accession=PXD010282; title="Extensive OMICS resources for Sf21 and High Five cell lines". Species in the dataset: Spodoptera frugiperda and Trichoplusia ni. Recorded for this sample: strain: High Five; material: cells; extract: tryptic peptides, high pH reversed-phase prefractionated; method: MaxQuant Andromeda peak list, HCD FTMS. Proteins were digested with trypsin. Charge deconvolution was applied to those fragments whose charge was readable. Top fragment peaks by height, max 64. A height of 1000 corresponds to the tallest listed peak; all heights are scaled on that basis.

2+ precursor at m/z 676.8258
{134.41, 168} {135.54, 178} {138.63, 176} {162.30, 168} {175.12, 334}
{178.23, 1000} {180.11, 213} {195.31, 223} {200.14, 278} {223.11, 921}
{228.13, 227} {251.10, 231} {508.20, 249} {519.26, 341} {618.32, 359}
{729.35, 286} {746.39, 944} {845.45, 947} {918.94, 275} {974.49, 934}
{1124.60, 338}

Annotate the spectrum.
{"y1 +R": 175.12, "y4 +SEQ": 519.26, "y5 +V": 618.32, "y6 +Q": 746.39, "y7 +V": 845.45, "y8 +E": 974.49, "b2 +SY": 251.10, "b4 +QE": 508.20, "y6-NH3": 729.35, "a2": 223.11, "int. VQ-CO": 200.14, "int. VQ": 228.13}

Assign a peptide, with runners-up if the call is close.
- SYQEVQVSEQR (secure)

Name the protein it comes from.
LIM domain and actin-binding protein 1 isoform X2 (LOC118280635, A0A9R0DZF3, Spodoptera frugiperda), residues 39 to 49; it is shared, with other genes numbering 1.